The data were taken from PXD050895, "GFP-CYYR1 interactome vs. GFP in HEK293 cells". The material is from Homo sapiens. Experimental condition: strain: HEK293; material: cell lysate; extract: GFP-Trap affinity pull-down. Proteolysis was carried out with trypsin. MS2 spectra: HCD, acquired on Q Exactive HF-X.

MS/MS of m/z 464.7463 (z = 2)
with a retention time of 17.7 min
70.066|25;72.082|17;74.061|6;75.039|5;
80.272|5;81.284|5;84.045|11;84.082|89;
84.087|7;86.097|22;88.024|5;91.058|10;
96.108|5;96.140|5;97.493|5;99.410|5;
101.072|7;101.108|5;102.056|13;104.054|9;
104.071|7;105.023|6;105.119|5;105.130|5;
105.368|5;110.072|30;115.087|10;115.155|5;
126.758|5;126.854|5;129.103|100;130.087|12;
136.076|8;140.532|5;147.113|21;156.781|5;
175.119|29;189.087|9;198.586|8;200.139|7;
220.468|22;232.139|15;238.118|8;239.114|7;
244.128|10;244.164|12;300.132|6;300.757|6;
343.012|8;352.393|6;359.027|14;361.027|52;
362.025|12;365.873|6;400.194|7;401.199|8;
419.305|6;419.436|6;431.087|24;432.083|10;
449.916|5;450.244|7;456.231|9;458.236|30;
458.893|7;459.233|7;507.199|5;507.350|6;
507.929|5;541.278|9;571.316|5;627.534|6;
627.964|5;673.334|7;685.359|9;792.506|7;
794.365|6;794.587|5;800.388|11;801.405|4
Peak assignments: 175.119 (y1 +R), 232.139 (y2 +G), 458.236 (y4 +PE), 571.316 (y5 +I), 685.359 (y6 +N), 800.388 (y7 +D), 244.128 (b2 +KD), 101.108 (a1), 456.231 (p-NH3++), 70.066 (P immonium), 84.045 (E-H2O immonium), 84.082 (K-NH3 immonium), 86.097 (L/I immonium), 102.056 (E immonium)
Candidate sequences: {"KDNIPEGR": "99%"}
Theoretical neutral mass: 927.4774 Da
Mass error: +0.7 ppm
Explained intensity: 30%
From protein: Complement C3 (C3, Q2UVX4)
Location: 426-433
Organism: Bos taurus
Stretches of unproven order: P5-E6